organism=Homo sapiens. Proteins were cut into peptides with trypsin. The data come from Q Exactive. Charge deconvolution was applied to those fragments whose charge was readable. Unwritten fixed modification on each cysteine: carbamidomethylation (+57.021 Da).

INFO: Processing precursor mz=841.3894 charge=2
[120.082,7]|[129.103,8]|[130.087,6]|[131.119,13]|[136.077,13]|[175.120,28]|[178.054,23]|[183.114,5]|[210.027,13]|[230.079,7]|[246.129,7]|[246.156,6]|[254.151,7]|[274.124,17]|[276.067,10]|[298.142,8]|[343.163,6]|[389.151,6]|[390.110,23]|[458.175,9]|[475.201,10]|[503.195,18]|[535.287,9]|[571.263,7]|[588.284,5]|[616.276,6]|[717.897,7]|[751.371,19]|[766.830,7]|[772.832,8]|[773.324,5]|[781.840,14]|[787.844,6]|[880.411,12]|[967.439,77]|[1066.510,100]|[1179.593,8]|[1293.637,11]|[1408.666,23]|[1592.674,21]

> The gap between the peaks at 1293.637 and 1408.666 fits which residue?
The step is 115.029; aspartate (D) has residue mass 115.027 and matches it.

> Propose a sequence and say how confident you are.
1. LCDNIVSESESTTAR: 0.99

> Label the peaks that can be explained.
y1+ 175.120, int(DN) 230.079, a2+ 246.129, y2+ 246.156, b2+ 274.124, int(CD) 276.067, int(DNI) 343.163, b3+ 389.151, int(CDN) 390.110, a4+ 475.201, b4+ 503.195, y5+ 535.287, a5+ 588.284, b5+ 616.276, y8+ 880.411, y9+ 967.439, y10+ 1066.510, y11+ 1179.593, y12+ 1293.637, y13+ 1408.666

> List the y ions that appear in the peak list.
y1, y2, y5, y8, y9, y10, y11, y12 and y13.

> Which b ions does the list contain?
b2, b3, b4 and b5.